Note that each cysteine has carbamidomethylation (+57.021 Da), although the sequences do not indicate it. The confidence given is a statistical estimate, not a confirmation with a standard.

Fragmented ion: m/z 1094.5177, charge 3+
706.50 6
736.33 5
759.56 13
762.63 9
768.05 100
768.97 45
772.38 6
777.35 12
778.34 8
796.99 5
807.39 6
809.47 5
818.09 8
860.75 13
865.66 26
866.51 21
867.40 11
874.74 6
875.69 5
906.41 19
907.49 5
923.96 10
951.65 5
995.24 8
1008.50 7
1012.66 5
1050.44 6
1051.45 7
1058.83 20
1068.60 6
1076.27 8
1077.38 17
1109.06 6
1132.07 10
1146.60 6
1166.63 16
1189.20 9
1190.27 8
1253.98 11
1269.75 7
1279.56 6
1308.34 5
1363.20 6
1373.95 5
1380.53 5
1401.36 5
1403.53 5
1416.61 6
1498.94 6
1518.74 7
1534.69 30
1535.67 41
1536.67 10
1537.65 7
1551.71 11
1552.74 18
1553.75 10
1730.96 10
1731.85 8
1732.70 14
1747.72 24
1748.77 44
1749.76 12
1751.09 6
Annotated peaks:
  777.35 y7
  906.41 y8
  1534.69 y14
  768.05 y14++
  1730.96 y16
  1076.27 y19++
  1551.71 b13
  1747.72 b15
  951.65 b17++
  1058.83 b19++
  1132.07 b20++
  1416.61 b25++
  865.66 b15-H2O++ or y16++
  1166.63 y10 or y21-NH3++
  778.34 y7 iso1
  907.49 y8 iso1
  1731.85 y16 iso1
Hits:
#1 LIDYGYHAPTM[+15.9949]SWPVPGTLM[+15.9949]IEPTESESK	probable
PTMs: oxidation on M11 and oxidation on M20
Formula: C147H221N33O48S2
Calculated monoisotopic mass: 3280.5308 Da
Species: Ceratopteris richardii
Observed mass: 3280.531 Da

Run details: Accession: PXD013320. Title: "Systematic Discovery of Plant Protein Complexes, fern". Biological source: Ceratopteris richardii. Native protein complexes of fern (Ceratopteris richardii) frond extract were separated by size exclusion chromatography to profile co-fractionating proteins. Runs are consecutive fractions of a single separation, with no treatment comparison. Proteolytic enzyme: trypsin. Mass spectrometer: Orbitrap Fusion. Fragment tolerance: 0.5 m/z.